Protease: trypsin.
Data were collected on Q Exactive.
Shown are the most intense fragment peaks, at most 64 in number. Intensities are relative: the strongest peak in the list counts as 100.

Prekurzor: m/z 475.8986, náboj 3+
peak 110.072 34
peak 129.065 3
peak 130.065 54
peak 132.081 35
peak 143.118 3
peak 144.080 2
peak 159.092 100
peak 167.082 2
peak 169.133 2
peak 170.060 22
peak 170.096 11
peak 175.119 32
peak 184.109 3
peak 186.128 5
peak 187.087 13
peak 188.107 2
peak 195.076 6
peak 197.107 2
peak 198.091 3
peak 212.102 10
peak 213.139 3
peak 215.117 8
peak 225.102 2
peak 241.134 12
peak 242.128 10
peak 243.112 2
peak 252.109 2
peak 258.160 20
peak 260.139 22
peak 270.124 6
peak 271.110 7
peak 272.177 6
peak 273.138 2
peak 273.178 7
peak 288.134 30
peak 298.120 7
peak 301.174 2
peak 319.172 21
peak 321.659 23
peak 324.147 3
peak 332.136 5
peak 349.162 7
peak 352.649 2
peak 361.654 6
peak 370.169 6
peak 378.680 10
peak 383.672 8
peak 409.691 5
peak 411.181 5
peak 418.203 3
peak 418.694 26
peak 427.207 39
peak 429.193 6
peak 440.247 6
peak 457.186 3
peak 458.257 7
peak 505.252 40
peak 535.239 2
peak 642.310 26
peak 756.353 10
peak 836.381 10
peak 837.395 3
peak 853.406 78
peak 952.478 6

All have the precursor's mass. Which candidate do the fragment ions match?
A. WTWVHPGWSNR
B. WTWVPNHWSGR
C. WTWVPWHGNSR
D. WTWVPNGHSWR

Choice B, WTWVPNHWSGR. Match counts for b and y ions: 5 for A, 11 for B, 7 for C and 9 for D.

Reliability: confident, 99%
Explained peaks:
- y1, 175.119
- y3, 319.172
- y4, 505.252
- y5, 642.310
- y5^2+, 321.659
- y6, 756.353
- y6^2+, 378.680
- y7, 853.406
- y7^2+, 427.207
- y8, 952.478
- b2, 288.134
- y2-NH3, 215.117
- y6-NH3^2+, 370.169
- y7-NH3, 836.381
- y7-H2O^2+, 418.203
- y7-NH3^2+, 418.694
- b2-H2O, 270.124
- a2, 260.139
- internal PN-CO, 184.109
- internal PN, 212.102
- internal NH, 252.109
- internal HW, 324.147
- internal PNH, 349.162
- internal PNHW, 535.239
- imm(H), 110.072
- imm(W), 159.092